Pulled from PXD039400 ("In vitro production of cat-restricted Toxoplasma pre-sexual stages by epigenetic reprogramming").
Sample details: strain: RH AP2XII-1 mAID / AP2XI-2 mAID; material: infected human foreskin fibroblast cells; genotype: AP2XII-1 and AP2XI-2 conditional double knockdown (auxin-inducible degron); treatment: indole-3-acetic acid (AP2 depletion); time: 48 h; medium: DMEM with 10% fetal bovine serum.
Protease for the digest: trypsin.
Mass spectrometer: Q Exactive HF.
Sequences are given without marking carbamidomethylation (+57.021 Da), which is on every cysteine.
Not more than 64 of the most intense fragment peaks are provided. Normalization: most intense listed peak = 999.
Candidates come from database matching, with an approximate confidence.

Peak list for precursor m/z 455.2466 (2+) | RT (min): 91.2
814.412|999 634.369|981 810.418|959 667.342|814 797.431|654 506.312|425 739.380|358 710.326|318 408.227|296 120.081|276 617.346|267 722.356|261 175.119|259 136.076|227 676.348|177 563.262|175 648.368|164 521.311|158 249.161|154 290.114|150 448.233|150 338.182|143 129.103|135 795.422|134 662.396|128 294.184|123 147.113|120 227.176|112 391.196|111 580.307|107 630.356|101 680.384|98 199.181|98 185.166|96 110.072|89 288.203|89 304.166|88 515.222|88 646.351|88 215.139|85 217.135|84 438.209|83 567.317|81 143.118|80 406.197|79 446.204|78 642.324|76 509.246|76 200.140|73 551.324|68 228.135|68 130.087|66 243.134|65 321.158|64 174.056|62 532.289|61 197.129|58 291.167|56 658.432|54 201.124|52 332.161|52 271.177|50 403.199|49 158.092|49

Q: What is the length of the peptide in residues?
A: 7 amino acid residues.

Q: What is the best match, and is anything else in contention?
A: VAW(diox)INFK
Estimated confidence: 0.90

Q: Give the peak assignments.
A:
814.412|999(?) 634.369|981(?) 810.418|959(y6+) 667.342|814(?) 797.431|654(?) 506.312|425(?) 739.380|358(y5+) 710.326|318(?) 408.227|296(y3+) 120.081|276(imm(F)) 617.346|267(?) 722.356|261(y5-NH3+) 175.119|259(?) 136.076|227(?) 676.348|177(?) 563.262|175(?) 648.368|164(?) 521.311|158(y4+) 249.161|154(?) 290.114|150(?) 448.233|150(?) 338.182|143(?) 129.103|135(y1-H2O+) 795.422|134(?) 662.396|128(?) 294.184|123(y2+) 147.113|120(y1+) 227.176|112(?) 391.196|111(y3-NH3+) 580.307|107(?) 630.356|101(?) 680.384|98(?) 199.181|98(?) 185.166|96(?) 110.072|89(?) 288.203|89(?) 304.166|88(?) 515.222|88(?) 646.351|88(?) 215.139|85(?) 217.135|84(?) 438.209|83(?) 567.317|81(?) 143.118|80(a2+) 406.197|79(?) 446.204|78(int(W(diox)IN)) 642.324|76(?) 509.246|76(?) 200.140|73(?) 551.324|68(?) 228.135|68(?) 130.087|66(y1-NH3+) 243.134|65(?) 321.158|64(?) 174.056|62(?) 532.289|61(?) 197.129|58(?) 291.167|56(?) 658.432|54(?) 201.124|52(?) 332.161|52(?) 271.177|50(?) 403.199|49(int(AW(diox)I)) 158.092|49(?)